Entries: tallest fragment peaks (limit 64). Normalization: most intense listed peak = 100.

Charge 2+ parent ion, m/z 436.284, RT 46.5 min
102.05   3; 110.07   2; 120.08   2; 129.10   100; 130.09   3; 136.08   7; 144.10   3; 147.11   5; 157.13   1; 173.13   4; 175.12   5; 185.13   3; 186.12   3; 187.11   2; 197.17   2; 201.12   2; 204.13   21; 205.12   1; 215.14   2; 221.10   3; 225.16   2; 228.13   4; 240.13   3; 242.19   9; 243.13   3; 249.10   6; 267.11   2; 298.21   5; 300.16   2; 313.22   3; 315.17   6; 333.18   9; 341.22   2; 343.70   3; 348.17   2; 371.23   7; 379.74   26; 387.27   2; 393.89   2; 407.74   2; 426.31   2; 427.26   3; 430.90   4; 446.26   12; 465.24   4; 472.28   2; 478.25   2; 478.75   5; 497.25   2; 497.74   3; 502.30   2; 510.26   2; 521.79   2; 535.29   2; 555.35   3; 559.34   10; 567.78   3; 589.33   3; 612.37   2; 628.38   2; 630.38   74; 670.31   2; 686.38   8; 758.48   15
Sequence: IKALLEGK
Confidence: 99%
Alternatives: none
Modified residues: none | Calculated mass: 870.5539 Da | Intensity explained: 75% | Bonds covered: 7 of 7 | Source protein: Uroporphyrinogen decarboxylase (ABID13_002836, A0A3E2VSA2) | Protein positions: 7-14 | Taxon: Enterocloster citroniae | Order taken from the database: none
Matched peaks: immonium E (102.05); y(1)-H2O (129.10); y(1)-NH3 (130.09); y(1) (147.11); internal AL-CO (157.13); internal AL (185.13); y(2)-H2O (186.12); y(2)-NH3 (187.11); y(2) (204.13); internal LE-CO (215.14); b(2)-NH3 (225.16); b(2) (242.19); internal LE (243.13); internal ALL (298.21); internal LEG (300.16); b(3) (313.22); y(3)-H2O (315.17); y(3) (333.18); y(7)-NH3++ (371.23); y(7)++ (379.74); b(4) (426.31); internal ALLE (427.26); y(4) (446.26); y(5) (559.34); y(6)-H2O (612.37); y(6) (630.38); y(7) (758.48)
Probable co-eluting peptide: EHVEKPSDVLR (3+, m/z 436.90): y(1) (175.12); b(2) (267.11); y(3) (387.27); y(4) (502.30); y(5) (589.33); y(6) (686.38)

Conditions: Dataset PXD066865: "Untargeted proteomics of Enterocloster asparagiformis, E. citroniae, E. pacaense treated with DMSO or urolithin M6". Sample details: material: cell lysate; treatment: vehicle (DMSO); time: 4 h. Protein cleavage by trypsin. Instrument of acquisition: Orbitrap Fusion.